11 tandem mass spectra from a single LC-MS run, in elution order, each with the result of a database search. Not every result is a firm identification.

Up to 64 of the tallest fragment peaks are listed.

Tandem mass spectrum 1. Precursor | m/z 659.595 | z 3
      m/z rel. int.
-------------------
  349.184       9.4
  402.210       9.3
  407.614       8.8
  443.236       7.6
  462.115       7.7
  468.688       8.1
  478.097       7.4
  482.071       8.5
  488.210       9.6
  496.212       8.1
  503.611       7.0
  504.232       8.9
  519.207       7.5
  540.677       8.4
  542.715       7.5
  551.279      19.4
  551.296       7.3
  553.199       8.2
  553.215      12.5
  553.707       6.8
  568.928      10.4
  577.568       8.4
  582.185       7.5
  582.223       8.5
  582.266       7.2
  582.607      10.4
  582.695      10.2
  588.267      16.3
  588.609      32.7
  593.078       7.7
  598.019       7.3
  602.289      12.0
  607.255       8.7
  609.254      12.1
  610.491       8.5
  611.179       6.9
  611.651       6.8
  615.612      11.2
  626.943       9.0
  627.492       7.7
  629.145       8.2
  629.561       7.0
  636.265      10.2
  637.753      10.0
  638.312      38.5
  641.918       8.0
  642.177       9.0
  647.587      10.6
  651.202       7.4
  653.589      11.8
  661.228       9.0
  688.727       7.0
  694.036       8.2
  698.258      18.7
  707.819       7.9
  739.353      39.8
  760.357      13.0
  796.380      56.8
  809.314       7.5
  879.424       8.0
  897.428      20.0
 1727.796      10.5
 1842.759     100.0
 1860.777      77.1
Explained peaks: 349.18 (y3 +SSR), 551.28 (y5 +TT), 638.31 (y6 +S), 739.35 (y7 +T), 796.38 (y8 +G), 897.43 (y9 +T), 402.21 (b4), 698.26 (b6 +S[Phospho]E), 540.68 (b9^2 +S[Phospho]SQ), 879.42 (y9-18), 661.23 (b12-18^2), 653.59 (p-18^3)
Potential peptides:
* SRTGS[Phospho]ES[Phospho]SQTGTSTTSSR - low
* SRTGS[Phospho]ESS[Phospho]QTGTSTTSSR - very low
* S[Phospho]RTGSES[Phospho]SQTGTSTTSSR - very low
* S[Phospho]RTGSESS[Phospho]QTGTSTTSSR - very low
The doubt is over which residue is modified.
Organism: Homo sapiens

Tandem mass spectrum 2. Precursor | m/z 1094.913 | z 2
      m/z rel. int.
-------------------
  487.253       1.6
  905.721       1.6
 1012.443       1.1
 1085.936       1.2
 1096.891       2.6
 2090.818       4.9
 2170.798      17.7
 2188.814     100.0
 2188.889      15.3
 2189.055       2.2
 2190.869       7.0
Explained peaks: 487.25 (y4), 2188.81 (p)
Potential peptides:
* ENQSEGKGSDSDS[Phospho]EGDNPEK - very low
* ENQSEGKGS[Phospho]DSDSEGDNPEK - very low
* ENQSEGKGSDS[Phospho]DSEGDNPEK - very low
* ENQS[Phospho]EGKGSDSDSEGDNPEK - very low
The doubt is over which residue is modified.

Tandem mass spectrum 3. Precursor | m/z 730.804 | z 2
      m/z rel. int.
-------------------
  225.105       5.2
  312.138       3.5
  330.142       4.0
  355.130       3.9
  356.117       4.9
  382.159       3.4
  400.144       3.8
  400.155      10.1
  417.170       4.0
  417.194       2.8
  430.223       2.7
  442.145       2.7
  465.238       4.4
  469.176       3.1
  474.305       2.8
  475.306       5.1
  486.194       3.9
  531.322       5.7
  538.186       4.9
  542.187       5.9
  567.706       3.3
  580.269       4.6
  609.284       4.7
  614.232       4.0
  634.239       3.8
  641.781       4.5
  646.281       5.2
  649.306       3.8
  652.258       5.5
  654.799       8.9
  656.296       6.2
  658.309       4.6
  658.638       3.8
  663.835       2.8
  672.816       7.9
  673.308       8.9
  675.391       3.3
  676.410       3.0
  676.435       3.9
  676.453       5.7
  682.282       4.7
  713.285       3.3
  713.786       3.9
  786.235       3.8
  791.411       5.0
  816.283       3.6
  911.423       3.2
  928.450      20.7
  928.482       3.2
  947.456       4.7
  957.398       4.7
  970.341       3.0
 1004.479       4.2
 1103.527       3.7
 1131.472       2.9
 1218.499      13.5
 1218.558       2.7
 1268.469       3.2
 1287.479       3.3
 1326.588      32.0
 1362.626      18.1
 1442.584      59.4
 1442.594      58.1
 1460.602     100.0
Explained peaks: 474.31 (y4), 531.32 (y5 +G), 675.39 (y7 +SG), 957.40 (y9 +S[Phospho]D), 1131.47 (y11 +SS), 1218.50 (y12 +S), 330.14 (b3 +QNS), 417.17 (b4 +S), 786.24 (b7 +SS[Phospho]D), 430.22 (y9-98^2), 400.14 (b4-17), 486.19 (b5-18), 1268.47 (b13-18), 1460.60 (p)
Potential peptides:
* QNSSSS[Phospho]DSGGSIVR - high
Modifications: phosphorylation on S6 | Organism: Homo sapiens

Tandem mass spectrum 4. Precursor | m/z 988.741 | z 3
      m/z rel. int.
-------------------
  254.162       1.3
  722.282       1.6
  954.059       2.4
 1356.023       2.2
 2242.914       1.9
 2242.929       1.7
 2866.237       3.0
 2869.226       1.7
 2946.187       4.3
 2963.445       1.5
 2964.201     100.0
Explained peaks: 722.28 (y7), 1356.02 (y25^2), 254.16 (b2 +RP), 2242.93 (b20), 2964.20 (p)
Potential peptides:
* RPGTQGHLGPEKEEEES[Phospho]DGEPEDSSTS - very low
* RPGT[Phospho]QGHLGPEKEEEESDGEPEDSSTS - very low
The doubt is over which residue is modified.

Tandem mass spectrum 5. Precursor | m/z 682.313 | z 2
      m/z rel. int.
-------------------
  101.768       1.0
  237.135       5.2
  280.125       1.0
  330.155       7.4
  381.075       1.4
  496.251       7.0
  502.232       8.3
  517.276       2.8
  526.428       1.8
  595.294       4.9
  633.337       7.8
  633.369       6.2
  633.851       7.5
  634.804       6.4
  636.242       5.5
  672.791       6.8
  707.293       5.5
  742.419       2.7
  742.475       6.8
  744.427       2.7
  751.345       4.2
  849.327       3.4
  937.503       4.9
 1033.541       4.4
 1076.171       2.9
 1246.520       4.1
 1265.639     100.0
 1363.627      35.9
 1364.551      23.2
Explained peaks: 742.42 (y7), 1033.54 (y10 +PGH), 517.28 (y10^2), 849.33 (b7), 751.35 (b7-98)
Potential peptides:
* S[Phospho]YPGHVQPATAR - high
Modifications: phosphorylation on S1 | Organism: Homo sapiens

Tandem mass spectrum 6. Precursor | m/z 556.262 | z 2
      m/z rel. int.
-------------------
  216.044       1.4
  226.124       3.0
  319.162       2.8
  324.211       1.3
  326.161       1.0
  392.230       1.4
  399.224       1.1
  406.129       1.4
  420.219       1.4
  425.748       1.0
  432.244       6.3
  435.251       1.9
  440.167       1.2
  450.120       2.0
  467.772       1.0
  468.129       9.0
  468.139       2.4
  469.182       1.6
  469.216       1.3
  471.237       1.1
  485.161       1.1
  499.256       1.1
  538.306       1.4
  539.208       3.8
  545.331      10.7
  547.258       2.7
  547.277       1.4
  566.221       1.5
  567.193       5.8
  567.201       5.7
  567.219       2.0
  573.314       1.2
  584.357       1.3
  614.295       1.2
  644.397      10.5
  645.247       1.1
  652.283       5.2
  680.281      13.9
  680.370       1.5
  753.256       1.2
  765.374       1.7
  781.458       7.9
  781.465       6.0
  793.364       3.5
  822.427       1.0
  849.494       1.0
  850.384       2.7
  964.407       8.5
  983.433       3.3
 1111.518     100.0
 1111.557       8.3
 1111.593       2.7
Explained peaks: 319.16 (y3 +GDK), 432.24 (y4 +L), 545.33 (y5 +I), 644.40 (y6 +V), 781.46 (y7 +H), 468.13 (b3 +Y[Phospho]SH), 567.19 (b4 +V), 680.28 (b5 +I), 793.36 (b6 +L), 850.38 (b7 +G), 425.75 (y8-18^2), 450.12 (b3-18), 216.04 (a1), 652.28 (a5), 765.37 (a6), 547.26 (p-18^2), 1111.52 (p), 399.22 (int. ILGD)
Potential peptides:
* Y[Phospho]SHVILGDK - high
* YS[Phospho]HVILGDK - very low
The doubt is over which residue is modified.
Modifications: phosphorylation on Y1 | Organism: Homo sapiens

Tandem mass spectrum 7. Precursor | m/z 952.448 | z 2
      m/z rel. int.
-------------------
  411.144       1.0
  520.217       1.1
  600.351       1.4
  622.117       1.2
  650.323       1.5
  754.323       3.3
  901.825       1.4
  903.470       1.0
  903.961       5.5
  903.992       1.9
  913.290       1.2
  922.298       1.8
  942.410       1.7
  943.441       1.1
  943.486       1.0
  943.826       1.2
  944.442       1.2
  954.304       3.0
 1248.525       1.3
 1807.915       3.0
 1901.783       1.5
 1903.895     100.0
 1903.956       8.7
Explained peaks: 411.14 (b3 +RSS[Phospho]), 754.32 (b6 +ITE), 1248.53 (b11), 903.47 (p-98^2), 943.44 (p-18^2), 1903.90 (p)
Potential peptides:
* RSS[Phospho]ITEPEGPNGPNIQK - very low
* RS[Phospho]SITEPEGPNGPNIQK - very low
* RSSIT[Phospho]EPEGPNGPNIQK - very low
The doubt is over which residue is modified.

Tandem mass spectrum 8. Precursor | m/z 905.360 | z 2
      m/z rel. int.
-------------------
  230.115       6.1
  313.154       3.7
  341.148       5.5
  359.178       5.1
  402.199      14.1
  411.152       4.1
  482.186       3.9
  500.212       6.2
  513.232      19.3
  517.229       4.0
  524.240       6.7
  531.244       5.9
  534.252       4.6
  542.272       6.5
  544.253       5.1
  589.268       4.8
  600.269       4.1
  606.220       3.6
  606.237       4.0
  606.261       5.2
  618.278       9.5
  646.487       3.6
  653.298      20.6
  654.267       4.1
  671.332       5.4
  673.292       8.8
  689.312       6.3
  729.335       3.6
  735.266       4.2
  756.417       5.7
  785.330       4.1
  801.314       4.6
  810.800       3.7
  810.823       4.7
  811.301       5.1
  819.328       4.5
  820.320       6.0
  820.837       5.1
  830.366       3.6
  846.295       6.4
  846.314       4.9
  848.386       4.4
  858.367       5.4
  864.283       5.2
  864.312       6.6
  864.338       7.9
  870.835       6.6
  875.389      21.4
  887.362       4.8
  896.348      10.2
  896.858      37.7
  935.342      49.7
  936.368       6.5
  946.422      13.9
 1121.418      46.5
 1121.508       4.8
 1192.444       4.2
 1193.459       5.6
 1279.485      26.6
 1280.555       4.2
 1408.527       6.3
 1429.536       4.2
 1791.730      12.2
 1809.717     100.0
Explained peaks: 606.22 (y4), 735.27 (y5 +E), 864.31 (y6 +E), 935.34 (y7 +A), 1121.42 (y8 +W), 1192.44 (y9 +A), 1279.49 (y10 +S), 1408.53 (y11 +E), 819.33 (y13^2 +QT), 402.20 (b4), 531.24 (b5 +E), 618.28 (b6 +S), 689.31 (b7 +A), 875.39 (b8 +W), 946.42 (b9 +A), 846.30 (y6-18), 810.80 (y13-17^2), 513.23 (b5-18), 600.27 (b6-18), 858.37 (b8-17), 1429.54 (b12-18), 896.35 (p-18^2), 896.86 (p-17^2), 1809.72 (p), 230.12 (int. TQ), 811.30 (y13-17^2+i)
Potential peptides:
* ATQTESAWAEEY[Phospho]SEK - very high
Modifications: phosphorylation on Y12 | Organism: Homo sapiens

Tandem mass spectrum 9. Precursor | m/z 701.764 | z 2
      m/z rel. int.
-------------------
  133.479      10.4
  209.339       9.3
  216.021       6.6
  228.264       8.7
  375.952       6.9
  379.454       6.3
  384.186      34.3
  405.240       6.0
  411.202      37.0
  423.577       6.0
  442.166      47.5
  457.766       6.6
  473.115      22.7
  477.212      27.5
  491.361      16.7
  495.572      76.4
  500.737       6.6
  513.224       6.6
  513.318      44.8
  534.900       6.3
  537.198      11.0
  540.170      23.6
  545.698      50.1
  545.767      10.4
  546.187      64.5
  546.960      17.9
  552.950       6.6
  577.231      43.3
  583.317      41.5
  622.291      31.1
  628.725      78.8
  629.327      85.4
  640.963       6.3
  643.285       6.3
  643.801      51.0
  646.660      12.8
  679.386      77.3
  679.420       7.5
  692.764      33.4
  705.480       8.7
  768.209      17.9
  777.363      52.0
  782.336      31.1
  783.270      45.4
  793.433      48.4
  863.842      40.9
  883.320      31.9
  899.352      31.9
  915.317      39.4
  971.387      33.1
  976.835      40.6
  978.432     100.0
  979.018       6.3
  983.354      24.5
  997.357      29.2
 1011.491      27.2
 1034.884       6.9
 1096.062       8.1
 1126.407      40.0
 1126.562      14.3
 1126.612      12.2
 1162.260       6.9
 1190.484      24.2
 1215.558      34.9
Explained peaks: 883.32 (y6), 442.17 (y6^2), 997.36 (y7 +N), 1126.41 (y8 +E), 692.76 (p-18^2)
Potential peptides:
* FEENTY[Phospho]C[Carbamidomethyl]FGR - high
Modifications: phosphorylation on Y6 and carbamidomethylation on C7 | Organism: Homo sapiens

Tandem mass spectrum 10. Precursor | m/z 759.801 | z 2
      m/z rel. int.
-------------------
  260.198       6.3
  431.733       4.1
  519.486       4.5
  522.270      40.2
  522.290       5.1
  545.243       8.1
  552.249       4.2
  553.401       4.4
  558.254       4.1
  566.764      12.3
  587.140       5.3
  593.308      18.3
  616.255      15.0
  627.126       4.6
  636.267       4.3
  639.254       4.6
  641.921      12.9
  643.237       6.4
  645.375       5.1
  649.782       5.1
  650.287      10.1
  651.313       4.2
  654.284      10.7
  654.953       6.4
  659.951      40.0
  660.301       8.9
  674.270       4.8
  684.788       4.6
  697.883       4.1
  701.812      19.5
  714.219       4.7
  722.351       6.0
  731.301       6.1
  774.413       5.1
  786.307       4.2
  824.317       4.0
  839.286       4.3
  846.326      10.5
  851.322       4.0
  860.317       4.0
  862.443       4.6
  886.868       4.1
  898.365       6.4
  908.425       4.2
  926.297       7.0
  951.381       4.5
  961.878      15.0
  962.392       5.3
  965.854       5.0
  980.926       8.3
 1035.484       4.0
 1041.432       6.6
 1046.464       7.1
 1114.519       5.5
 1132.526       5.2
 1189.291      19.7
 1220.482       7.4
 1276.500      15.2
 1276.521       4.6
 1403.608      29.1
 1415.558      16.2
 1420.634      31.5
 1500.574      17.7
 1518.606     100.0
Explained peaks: 522.27 (y4), 593.31 (y5 +A), 722.35 (y6 +E), 908.43 (y7 +W), 1276.50 (y11), 926.30 (b8), 1518.61 (p)
Potential peptides:
* NQGGSS[Phospho]WEAPYSR - low
* NQGGS[Phospho]SWEAPYSR - low
The doubt is over which residue is modified.
Organism: Homo sapiens

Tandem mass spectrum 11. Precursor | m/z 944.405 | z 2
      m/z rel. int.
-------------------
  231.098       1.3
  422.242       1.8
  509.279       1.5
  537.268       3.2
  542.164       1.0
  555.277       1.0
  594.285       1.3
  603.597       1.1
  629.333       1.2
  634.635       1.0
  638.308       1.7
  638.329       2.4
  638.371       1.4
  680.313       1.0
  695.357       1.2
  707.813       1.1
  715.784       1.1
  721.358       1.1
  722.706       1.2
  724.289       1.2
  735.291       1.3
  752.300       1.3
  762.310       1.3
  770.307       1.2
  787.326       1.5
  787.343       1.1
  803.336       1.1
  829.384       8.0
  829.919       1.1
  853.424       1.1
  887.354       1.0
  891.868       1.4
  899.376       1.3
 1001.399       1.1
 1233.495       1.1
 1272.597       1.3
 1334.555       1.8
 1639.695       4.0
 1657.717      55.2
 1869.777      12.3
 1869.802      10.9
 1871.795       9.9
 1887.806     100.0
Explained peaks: 422.24 (y3 +FQK), 537.27 (y4 +D), 638.31 (y5 +T), 724.29 (y11^2), 1657.72 (y13 +PI), 231.10 (b2 +TE), 555.28 (b5 +PIN), 715.78 (y11-17^2), 1639.70 (y13-18), 1233.50 (b10-17), 1887.81 (p)
Potential peptides:
* TEPINTTY[Phospho]SYTDFQK - low
* TEPINTTYSY[Phospho]TDFQK - very low
The doubt is over which residue is modified.

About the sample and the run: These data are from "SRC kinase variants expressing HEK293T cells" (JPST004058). Sample from Homo sapiens. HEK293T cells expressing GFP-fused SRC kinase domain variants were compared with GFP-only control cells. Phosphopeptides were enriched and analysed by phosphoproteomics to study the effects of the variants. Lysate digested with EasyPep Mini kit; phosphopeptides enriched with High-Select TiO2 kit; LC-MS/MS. Sample details: strain: HEK293T; material: cell lysate; extract: TiO2 phosphopeptide enrichment. enzyme=trypsin.